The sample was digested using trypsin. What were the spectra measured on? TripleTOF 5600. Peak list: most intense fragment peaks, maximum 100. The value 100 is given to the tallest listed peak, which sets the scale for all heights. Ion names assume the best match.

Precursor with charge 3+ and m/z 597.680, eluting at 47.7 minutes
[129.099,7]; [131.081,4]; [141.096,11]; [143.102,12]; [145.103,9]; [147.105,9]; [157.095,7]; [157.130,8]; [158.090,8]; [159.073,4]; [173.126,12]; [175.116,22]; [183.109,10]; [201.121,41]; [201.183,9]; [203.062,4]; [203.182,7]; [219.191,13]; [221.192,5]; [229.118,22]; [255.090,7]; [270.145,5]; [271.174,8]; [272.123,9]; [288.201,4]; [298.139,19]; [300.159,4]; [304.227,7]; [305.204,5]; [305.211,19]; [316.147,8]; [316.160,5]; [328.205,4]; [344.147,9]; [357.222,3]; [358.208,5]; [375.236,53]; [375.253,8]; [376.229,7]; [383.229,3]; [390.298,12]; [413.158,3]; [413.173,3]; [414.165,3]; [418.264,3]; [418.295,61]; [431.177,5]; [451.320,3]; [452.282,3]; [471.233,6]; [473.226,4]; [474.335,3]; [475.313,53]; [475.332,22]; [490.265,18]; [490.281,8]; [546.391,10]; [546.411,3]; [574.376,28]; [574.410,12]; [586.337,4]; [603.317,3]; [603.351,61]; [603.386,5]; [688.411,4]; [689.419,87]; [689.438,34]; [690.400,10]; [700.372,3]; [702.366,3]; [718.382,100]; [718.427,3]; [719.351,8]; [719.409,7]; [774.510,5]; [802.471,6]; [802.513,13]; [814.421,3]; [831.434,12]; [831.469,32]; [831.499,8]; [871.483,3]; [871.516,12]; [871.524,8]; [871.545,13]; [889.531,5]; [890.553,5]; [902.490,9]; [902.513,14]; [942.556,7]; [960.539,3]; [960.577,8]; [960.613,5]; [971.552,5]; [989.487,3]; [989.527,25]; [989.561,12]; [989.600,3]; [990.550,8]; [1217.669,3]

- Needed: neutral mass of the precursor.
  In daltons, 1790.018, from (m/z − 1.00728) × 3.

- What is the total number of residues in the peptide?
  14 residues in total.

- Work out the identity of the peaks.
  718.382 y6; 689.419 b4; 603.351 y5; 418.295 b1; 375.236 y3; 475.313 b2; 831.469 y7; 574.376 b3; 989.527 y9; 229.118 internal-DL; 175.116 y1; 305.211 whole tag; 490.265 y4; 802.513 b5; 390.298 a1; 871.516 b6-H2O; 546.391 a3; 344.147 internal-DLD; 272.123 internal-GVD; 902.490 y8; 158.090 y1-NH3; 271.174 y2-NH3; 960.577 b7; 942.556 b7-H2O; 431.177 internal-DLDS; 358.208 y3-NH3; 774.510 a5; 889.531 b6; 288.201 y2; 473.226 y4-NH3; 357.222 y3-H2O; 700.372 y6-H2O; 814.421 y7-NH3

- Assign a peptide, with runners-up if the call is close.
  (+304.21)-LGVDLSAIDLDSIR (confidence 99%)

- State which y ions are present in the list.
  y1, y2, y3, y4, y5, y6, y7, y8 and y9.

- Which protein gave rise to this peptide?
  Eukaryotic translation initiation factor 3 subunit B (Ahy_B10g104643, A0A444X619), residues 17 to 30 (shared; other genes: 1).

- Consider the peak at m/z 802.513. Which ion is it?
  The m/z 802.513 peak is b5, meaning the first 5 residues (LGVDL), charge 1+.